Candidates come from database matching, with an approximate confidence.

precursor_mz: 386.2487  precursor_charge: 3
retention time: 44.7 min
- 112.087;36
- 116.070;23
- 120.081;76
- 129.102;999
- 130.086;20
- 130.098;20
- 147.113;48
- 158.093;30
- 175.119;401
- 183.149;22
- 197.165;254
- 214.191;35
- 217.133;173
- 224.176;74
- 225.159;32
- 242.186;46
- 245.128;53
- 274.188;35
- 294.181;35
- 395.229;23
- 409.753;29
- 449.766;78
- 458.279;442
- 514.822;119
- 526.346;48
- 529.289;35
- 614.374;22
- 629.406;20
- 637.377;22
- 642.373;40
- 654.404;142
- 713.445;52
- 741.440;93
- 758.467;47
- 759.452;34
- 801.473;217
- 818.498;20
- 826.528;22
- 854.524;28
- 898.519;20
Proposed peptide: KLPFQRLVR
Estimated probability: 99%
Modified residues: none | Molecular formula: C54H93N17O11 | Calculated mass: 1155.7240 Da | Intensity explained: 57% | Order taken from the database: F4-L7
Labelled peaks: y1 +R 175.12, y2 +V 274.19, y6 818.50, y6++ 409.75, y7++ +P 458.28, y8++ +L 514.82, b2 +KL 242.19, y1-NH3 158.09, y4-NH3 526.35, y5-NH3 654.40, y6-NH3 801.47, y7-NH3 898.52, y7-NH3++ 449.77, b2-H2O 224.18, b2-NH3 225.16, a2 214.19, internal PF-CO 217.13, internal PF 245.13, internal PFQR 529.29, internal PFQRL 642.37, internal PFQRLV 741.44, R-NH3 immonium 112.09, F immonium 120.08

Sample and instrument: Biological source: Homo sapiens. Protein cleavage by trypsin. Fragmentation type: HCD.